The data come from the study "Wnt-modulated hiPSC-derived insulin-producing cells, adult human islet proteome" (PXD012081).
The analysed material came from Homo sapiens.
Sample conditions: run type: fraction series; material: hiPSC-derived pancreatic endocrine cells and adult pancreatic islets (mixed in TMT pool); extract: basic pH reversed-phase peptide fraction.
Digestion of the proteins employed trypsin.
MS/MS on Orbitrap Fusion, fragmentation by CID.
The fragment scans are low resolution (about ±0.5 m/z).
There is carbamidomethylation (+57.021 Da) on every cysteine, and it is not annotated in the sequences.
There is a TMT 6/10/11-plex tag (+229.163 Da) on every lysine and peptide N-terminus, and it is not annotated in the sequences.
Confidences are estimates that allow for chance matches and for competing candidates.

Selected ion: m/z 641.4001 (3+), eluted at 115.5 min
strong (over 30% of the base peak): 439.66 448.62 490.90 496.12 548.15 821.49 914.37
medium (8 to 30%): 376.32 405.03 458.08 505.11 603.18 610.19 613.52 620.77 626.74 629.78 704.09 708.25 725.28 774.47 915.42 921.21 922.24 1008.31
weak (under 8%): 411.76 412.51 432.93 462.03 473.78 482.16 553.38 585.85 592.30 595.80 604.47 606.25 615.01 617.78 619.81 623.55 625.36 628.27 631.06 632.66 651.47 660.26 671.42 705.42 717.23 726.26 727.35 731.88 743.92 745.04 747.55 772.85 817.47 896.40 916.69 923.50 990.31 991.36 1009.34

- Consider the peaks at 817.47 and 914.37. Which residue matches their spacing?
  The separation is 96.90, consistent with proline (P) at residue mass 97.05.

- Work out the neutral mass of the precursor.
  Mass (neutral) 1921.178 Da, computed as (m/z − 1.00728) × 3.

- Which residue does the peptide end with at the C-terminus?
  K, lysine.

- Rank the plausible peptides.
  LQTVHSIPLTINK (confidence 99%)

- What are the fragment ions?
  376.32 = y1 | 405.03 = b5(2+) | 448.62 = b6(2+) | 458.08 = y6(2+) | 505.11 = b7(2+) or y7-18(2+) | 603.18 = y3 | 610.19 = b9(2+) | 626.74 = y9(2+) | 660.26 = b10(2+) | 704.09 = y4 | 708.25 = b11-17(2+) or b11-18(2+) | 817.47 = y5 | 914.37 = y6 | 915.42 = y6 iso1 | 1008.31 = b7 | 1009.34 = b7 iso1

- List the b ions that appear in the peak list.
  b5, b6, b7, b9 and b10.

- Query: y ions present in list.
  y1, y3, y4, y5, y6 and y9.

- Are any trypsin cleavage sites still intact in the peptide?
  None were missed.

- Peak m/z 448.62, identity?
  The ion at m/z 448.62 is b6(2+), corresponding to the first 6 residues (LQTVHS), charge 2+.